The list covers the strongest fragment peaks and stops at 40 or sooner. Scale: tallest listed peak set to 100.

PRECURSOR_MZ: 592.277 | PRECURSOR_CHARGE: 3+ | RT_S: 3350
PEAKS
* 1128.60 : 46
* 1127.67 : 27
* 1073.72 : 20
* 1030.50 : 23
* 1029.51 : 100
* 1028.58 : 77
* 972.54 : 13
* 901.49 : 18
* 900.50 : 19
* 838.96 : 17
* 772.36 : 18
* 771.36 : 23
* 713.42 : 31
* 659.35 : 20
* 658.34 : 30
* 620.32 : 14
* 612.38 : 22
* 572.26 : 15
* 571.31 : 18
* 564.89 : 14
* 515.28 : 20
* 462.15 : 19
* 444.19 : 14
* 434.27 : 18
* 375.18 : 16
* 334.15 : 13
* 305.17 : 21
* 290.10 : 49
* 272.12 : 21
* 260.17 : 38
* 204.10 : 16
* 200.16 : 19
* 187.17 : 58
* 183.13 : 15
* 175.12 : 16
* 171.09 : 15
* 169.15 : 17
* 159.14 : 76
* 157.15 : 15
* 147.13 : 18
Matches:
* VSSDMQVGAELSHETGK (prob. 99%)
Formula: C72H119N21O29S; Bond coverage: 11 of 16; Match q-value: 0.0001; From protein: Uncharacterized protein (AB1Y20_001295, A0AB34K7E0); Species: Prymnesium parvum; Measured neutral mass: 1773.809 Da; Stretches of unproven order: V1-S2, S3-Q6, G8-A9
Annotated peaks: {"y1": 147.13, "a2": 159.14, "b2-18": 169.15, "b2": 187.17, "y2": 204.10, "y3": 305.17, "y4": 434.27, "y5": 571.31, "a6": 620.32, "y6": 658.34, "y7": 771.36, "y8": 900.50, "y10": 1028.58, "y11": 1127.67}

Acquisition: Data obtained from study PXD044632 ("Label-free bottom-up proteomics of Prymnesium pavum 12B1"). Sample from Prymnesium parvum. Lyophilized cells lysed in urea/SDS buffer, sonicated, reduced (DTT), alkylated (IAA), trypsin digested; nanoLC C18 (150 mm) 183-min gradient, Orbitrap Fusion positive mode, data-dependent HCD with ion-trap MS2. The sample: strain: 12B1; material: lyophilized cell pellet; extract: tryptic peptides (urea/SDS lysate). Proteins were proteolysed with trypsin. Fragmentation was carried out by HCD, with Orbitrap Fusion as the instrument. Fragment tolerance: 0.5 m/z.